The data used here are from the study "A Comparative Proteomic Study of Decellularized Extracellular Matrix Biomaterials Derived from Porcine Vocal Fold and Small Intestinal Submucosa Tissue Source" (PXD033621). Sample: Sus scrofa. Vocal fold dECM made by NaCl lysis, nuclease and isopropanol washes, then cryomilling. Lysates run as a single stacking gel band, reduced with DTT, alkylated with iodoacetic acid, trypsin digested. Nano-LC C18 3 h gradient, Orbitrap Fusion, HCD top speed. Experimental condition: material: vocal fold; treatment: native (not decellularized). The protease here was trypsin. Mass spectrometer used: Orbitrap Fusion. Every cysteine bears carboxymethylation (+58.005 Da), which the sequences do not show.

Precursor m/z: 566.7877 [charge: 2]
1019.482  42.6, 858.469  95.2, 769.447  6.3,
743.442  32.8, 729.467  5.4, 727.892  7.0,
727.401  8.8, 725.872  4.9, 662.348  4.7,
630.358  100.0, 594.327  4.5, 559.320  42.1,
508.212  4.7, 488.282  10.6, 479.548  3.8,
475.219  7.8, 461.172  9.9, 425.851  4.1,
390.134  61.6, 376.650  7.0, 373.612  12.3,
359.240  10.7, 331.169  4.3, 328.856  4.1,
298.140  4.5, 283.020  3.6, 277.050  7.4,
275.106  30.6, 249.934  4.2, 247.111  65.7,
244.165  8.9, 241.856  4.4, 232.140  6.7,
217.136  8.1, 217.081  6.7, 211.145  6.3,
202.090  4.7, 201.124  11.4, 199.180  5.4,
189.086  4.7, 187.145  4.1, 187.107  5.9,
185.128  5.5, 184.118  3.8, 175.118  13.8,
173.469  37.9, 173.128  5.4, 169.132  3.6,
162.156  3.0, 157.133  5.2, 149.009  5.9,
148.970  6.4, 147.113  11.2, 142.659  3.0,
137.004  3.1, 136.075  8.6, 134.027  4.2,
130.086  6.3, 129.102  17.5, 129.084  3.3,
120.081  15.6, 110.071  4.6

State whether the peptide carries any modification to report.
No.

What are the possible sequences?
ICDIAAELAR (0.99)

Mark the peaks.
157.13	int. IA-28
175.12	y1
185.13	int. IA
247.11	a2
275.11	b2
277.05	int. CD
359.24	y3
390.13	b3
461.17	int. CDIA
488.28	y4
559.32	y5
630.36	y6
743.44	y7
858.47	y8
1019.48	y9

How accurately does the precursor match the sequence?
The expected m/z is 566.7870, making the error +1.3 ppm.

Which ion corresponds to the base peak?
Peak m/z 630.358 -> y6: the last 6 residues (AAELAR), charge 1+.